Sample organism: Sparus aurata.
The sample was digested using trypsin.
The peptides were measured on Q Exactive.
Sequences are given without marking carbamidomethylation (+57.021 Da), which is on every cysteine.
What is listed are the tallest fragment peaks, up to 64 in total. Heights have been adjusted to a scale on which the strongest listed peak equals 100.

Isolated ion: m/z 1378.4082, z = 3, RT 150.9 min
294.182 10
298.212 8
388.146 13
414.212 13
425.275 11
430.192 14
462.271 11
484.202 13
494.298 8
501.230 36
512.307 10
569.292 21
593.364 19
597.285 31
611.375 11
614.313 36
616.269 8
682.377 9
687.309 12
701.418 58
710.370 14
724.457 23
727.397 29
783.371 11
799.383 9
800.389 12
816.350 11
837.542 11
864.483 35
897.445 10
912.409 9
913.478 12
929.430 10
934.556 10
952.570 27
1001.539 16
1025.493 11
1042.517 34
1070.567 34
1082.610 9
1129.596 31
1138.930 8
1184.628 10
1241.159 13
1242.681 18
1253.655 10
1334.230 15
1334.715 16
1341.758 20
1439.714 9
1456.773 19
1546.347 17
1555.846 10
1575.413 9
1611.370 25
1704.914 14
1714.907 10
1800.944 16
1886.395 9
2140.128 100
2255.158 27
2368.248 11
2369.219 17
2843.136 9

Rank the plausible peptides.
IIASDNLWEPITLSVLLDPELSSAVDVIGAHYPGTVTVK
Conf.: 0.99
Alternative assignments: none in contention

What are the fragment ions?
2140.13	y21
701.42	y7
614.31	b6
864.48	y8
1070.57	y21 2+
1042.52	b9
597.29	b6-NH3
1129.60	y11
727.40	b7
2255.16	y22
1341.76	y13
1456.77	y14
1242.68	y12
1546.35	y30 2+
1800.94	y18
1001.54	y9
710.37	b7-NH3
430.19	internal-SDNL
1241.16	y24 2+
414.21	internal-NLW
388.15	internal-ASDN
913.48	b8
1025.49	b9-NH3
425.28	internal-PITL
2368.25	y23
611.38	internal-PITLSV
512.31	internal-PITLS
1555.85	y15
1184.63	y23 2+
298.21	b3

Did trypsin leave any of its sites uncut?
No missed sites.